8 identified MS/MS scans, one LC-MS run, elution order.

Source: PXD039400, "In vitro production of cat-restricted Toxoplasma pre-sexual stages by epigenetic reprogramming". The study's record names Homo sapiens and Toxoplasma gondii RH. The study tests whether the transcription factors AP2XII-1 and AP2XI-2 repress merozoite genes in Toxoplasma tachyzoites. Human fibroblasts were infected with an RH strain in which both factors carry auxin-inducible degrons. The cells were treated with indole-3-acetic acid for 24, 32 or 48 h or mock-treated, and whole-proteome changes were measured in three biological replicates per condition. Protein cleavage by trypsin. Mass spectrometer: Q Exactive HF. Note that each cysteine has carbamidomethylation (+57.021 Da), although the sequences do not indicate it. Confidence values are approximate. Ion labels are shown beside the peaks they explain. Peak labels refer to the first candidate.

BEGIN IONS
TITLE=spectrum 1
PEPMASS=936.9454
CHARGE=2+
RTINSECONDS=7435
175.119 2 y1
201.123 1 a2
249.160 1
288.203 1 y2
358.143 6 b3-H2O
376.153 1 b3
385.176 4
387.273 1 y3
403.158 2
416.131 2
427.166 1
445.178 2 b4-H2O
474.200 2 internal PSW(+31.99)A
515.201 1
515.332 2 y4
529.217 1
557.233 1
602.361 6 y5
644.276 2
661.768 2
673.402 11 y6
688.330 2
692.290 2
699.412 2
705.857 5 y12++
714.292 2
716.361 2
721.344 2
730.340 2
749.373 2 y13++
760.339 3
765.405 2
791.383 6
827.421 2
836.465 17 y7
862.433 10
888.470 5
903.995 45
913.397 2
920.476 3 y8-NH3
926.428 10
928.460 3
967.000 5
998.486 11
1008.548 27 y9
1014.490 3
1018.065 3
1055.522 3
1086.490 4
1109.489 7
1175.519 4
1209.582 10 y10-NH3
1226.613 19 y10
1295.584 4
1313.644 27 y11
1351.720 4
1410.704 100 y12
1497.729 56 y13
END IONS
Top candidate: EVM(+15.99)SPSW(+31.99)ATYASQVIR
Certainty: 0.90
Modified residues: oxidation on M3 and dioxidation on W7
Error: +2.1 ppm
Bonds covered: 12 of 15
Order not shown by the fragments: E1-M3, A8-T9

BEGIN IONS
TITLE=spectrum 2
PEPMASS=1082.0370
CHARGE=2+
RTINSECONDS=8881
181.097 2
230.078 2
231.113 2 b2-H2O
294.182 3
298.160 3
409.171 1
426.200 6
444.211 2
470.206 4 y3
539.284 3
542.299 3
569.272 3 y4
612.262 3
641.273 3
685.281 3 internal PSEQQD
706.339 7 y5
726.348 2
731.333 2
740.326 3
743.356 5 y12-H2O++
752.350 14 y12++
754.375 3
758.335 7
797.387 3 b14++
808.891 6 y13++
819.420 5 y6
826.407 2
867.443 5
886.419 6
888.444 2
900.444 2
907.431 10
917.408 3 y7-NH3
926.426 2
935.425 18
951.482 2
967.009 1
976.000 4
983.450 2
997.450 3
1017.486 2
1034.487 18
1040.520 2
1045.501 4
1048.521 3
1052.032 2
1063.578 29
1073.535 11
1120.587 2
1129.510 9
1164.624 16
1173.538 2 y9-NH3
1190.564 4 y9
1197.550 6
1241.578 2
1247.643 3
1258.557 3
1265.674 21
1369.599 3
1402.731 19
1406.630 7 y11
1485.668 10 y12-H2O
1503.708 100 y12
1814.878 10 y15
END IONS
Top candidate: FTVPTLPSEQQDLHVYCK via the M+1 peak
Certainty: 0.99
Modified residues: only the fixed ones
Bonds covered: 9 of 17
Order not shown by the fragments: F1-V3, P4-T5, S8-E9, Q10-D12, Y16-K18

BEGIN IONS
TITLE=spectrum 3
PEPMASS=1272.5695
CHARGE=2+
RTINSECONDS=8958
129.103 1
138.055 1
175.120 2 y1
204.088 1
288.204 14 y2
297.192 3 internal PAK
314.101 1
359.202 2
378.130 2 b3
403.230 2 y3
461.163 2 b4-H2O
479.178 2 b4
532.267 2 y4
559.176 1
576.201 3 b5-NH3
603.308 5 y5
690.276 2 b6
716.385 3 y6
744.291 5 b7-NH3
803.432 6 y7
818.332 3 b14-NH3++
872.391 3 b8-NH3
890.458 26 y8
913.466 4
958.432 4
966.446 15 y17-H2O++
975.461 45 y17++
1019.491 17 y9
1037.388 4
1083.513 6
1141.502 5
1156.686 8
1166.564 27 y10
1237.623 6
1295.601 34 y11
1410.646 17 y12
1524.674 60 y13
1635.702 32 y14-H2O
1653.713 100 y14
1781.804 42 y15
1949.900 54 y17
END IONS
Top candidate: FDDTNPAKENDEFESSIAEDLR via the M+2 peak
Certainty: 0.95
Modified residues: none
Bonds covered: 19 of 21
Order not shown by the fragments: F1-D3

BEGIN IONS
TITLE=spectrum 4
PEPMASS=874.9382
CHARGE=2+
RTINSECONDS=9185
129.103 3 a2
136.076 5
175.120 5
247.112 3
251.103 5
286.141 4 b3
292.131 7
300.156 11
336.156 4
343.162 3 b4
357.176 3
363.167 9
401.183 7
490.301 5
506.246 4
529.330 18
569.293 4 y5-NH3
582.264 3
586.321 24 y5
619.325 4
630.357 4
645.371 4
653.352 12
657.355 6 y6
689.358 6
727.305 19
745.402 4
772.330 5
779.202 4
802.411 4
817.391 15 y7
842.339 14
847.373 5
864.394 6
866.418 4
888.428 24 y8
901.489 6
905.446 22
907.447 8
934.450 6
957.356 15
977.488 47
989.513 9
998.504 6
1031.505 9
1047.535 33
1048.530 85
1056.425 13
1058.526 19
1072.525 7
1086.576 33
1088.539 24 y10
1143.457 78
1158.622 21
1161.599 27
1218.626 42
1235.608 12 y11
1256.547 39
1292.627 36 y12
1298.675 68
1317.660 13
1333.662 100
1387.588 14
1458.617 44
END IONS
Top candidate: GVEGIGFSLACAPENVK via the M+1 peak
Certainty: 0.90
Modified residues: only the fixed ones
Bonds covered: 9 of 16
Order not shown by the fragments: G1-E3, S8-L9, P13-K17

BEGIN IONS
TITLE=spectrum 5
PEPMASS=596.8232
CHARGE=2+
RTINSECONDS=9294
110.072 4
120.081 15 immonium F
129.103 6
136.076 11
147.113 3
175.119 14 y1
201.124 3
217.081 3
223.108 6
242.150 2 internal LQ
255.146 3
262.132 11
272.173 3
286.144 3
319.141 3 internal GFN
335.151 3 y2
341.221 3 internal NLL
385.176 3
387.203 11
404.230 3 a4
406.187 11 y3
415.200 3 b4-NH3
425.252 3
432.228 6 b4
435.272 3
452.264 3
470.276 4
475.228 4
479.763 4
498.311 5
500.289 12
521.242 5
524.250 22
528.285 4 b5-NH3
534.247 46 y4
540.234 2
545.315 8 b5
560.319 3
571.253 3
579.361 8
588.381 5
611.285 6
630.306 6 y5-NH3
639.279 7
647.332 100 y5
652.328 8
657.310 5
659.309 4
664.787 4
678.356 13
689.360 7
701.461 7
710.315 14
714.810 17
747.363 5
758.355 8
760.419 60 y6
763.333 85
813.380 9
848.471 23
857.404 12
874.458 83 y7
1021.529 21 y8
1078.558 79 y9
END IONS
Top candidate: LGFNLLQACR via the M+1 peak
Certainty: 0.99
Modified residues: only the fixed ones
Bonds covered: 9 of 9
Order not shown by the fragments: none

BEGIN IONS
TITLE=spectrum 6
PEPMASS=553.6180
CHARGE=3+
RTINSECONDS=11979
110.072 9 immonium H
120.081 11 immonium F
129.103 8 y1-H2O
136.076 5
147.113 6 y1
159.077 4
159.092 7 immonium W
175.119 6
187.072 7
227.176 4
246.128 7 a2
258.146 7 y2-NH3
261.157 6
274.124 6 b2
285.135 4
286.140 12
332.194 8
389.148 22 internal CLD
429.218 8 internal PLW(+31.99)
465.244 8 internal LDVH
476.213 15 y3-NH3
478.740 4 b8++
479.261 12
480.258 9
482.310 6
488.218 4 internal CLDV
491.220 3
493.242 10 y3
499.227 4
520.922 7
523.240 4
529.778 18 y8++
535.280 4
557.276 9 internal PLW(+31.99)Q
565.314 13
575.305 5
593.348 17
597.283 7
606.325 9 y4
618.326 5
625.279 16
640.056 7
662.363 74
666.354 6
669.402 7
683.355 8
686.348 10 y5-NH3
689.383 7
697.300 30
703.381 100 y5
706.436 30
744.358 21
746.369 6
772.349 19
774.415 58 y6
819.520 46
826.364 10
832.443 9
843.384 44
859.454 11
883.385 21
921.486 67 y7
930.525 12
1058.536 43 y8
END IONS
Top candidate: ICLDVHFAPLW(+31.99)QK
Certainty: 0.90
Modified residues: dioxidation on W11
Error: +2.1 ppm
Bonds covered: 8 of 12
Order not shown by the fragments: I1-C2, L3-V5, W11-Q12

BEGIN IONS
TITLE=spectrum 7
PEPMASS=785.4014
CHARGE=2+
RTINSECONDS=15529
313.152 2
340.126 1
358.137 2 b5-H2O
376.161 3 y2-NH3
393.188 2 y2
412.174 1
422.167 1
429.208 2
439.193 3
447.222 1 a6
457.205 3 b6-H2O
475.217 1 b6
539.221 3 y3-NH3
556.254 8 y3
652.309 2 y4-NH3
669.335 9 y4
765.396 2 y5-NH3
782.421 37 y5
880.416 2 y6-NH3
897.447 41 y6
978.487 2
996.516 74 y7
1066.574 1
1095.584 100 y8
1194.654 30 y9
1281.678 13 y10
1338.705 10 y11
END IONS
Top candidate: GSSGSVVVDLLYW(+31.99)R
Certainty: 0.90
Modified residues: dioxidation on W13
Error: +3.0 ppm
Bonds covered: 10 of 13
Order not shown by the fragments: G1-S3, W13-R14

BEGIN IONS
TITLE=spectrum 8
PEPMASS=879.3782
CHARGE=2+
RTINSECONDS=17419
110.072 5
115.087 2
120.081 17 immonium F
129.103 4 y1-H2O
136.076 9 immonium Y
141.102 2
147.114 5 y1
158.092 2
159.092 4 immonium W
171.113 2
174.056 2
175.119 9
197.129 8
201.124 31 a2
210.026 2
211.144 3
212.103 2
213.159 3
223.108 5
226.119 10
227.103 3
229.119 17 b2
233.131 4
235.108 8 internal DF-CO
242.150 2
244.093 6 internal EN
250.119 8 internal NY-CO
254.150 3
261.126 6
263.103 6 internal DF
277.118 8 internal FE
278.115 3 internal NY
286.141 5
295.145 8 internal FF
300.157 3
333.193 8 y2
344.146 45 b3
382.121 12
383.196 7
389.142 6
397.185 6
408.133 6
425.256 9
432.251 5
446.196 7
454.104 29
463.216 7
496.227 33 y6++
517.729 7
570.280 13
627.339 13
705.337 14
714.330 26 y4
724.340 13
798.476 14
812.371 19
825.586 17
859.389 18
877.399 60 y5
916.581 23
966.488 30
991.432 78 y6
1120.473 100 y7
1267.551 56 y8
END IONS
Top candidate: DLDFFENYW(+31.99)YWK
Certainty: 0.85
Competing matches: something unlisted [0.15]
Modified residues: dioxidation on W9
Error: +0.5 ppm
Bonds covered: 9 of 11
Order not shown by the fragments: D1-L2, W9-Y10